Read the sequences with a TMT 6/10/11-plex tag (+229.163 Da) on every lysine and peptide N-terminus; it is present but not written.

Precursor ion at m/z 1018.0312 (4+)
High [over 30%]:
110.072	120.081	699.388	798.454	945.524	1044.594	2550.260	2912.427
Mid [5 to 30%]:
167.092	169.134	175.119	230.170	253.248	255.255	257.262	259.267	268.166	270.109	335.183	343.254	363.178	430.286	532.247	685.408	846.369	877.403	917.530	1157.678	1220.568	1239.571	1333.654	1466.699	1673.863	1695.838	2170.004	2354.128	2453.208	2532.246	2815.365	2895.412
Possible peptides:
#1 LSPGDVFVIPAGHPVAINASSDLNLIGFGINAENNER with a sodium ion in place of a proton (+21.982 Da) (unlocalised) (90%)
Observed mass: 4068.096 Da
Ions assigned: 110.072: Imm-H, 120.081: Imm-F, 175.119: y1, 230.170: cleaved tag, 268.166: internal PVA, 270.109: internal PGD, 343.254: b1, 363.178: internal PAGH, 430.286: b2, 532.247: y4, 699.388: b5, 798.454: b6, 846.369: y7, 917.530: a7, 945.524: b7, 1044.594: b8, 1157.678: b9, 1220.568: y11, 1333.654: y12, 1673.863: y15, 2170.004: y20, 2354.128: y22, 2453.208: y23, 2532.246: y24-H2O, 2550.260: y24, 2815.365: y27, 2895.412: y28-NH3, 2912.427: y28

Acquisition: Organism of origin: Lathyrus oleraceus subsp. oleraceus. Sample details: material: seed protein isolate. Proteins were proteolysed with trypsin. Acquisition instrument: Q Exactive.